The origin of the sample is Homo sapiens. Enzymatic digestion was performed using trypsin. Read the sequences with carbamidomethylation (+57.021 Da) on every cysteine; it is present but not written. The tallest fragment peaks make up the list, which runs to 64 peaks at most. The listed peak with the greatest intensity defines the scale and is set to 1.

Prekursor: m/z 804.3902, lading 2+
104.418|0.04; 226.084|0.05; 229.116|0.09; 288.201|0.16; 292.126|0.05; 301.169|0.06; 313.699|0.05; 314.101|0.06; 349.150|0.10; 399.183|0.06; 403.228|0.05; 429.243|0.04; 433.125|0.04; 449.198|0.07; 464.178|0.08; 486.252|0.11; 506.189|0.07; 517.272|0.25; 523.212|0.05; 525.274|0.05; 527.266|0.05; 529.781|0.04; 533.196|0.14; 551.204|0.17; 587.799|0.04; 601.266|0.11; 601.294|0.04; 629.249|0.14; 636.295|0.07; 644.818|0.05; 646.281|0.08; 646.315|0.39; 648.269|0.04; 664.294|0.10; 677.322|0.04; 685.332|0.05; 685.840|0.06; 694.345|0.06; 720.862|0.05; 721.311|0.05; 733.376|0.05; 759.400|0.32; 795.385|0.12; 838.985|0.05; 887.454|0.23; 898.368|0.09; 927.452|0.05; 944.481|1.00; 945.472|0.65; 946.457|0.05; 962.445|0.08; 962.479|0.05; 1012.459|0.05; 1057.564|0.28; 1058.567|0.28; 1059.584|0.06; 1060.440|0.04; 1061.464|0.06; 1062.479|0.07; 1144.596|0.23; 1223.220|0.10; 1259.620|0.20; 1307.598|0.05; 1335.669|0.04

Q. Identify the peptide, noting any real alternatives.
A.
* GYQDSIGQLENDLR 99%

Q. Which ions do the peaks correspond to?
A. 288.201 is y2 | 403.228 is y3 | 517.272 is y4 | 646.315 is y5 | 759.400 is y6 | 887.454 is y7 | 944.481 is y8 | 1057.564 is y9 | 1144.596 is y10 | 1259.620 is y11 | 694.345 is y12++ | 349.150 is b3 | 464.178 is b4 | 551.204 is b5 | 664.294 is b6 | 721.311 is b7 | 962.445 is b9 | 927.452 is y8-NH3 | 685.332 is y12-H2O++ | 685.840 is y12-NH3++ | 533.196 is b5-H2O | 646.281 is b6-H2O | 523.212 is a5 | 636.295 is a6 | 795.385 is parent-H2O++ | 229.116 is internal DL | 1058.567 is y9 iso1

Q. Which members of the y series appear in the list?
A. y2, y3, y4, y5, y6, y7, y8, y9, y10, y11 and y12.

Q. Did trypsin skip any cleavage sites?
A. No.